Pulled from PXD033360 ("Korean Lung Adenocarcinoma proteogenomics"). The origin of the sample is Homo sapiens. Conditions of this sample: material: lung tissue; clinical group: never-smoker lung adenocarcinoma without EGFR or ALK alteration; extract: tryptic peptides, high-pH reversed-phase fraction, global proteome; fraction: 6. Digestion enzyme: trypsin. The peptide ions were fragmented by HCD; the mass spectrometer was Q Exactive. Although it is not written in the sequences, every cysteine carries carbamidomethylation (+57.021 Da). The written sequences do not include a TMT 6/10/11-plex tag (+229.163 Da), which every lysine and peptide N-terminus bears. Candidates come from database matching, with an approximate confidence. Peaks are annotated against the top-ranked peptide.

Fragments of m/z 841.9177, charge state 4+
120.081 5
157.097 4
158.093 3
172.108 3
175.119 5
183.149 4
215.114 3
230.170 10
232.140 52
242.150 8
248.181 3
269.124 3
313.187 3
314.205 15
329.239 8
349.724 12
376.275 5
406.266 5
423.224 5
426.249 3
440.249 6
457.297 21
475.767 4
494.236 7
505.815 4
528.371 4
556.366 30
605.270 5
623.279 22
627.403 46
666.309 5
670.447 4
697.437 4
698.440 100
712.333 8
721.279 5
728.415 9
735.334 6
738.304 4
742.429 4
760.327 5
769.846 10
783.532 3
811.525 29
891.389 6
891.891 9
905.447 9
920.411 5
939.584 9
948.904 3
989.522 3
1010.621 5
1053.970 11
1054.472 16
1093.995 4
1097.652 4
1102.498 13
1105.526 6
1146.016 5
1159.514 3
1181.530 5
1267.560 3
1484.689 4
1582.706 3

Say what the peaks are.
y1+ (175.119), y2+ (232.140), y4+ (494.236), y5+ (623.279), y6+ (738.304), b1+ (329.239), b2+ (457.297), b3+ (556.366), b4+ (627.403), b5+ (698.440), b6+ (811.525), b7+ (939.584), b8+ (1010.621), b9+ (1097.652), y1-NH3+ (158.093), y2-NH3+ (215.114), y5-H2O+ (605.270), y6-NH3+ (721.279), y8-CH4SO+ (920.411), y11-CH4SO+ (1267.560), y12-H2O++ (735.334), a3+ (528.371), a5+ (670.447), a6+ (783.532), internal-LQ (242.150), internal-ALQ (313.187), internal-PPLD (423.224), internal-PPLDQD (666.309), immonium F (120.081), whole tag (230.170)

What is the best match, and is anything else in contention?
VQVAALQASPPLDQDDRAFEVM(+15.99)DEFDGR
P(correct): 90%

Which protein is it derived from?
Tight junction protein 2 (TJP2, Q9UDY2), residues 122 to 149.

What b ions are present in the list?
b1, b2, b3, b4, b5, b6, b7, b8 and b9.

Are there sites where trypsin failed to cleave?
The missed-cleavage count is 1, with no cut after R17.

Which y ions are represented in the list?
y1, y2, y4, y5 and y6.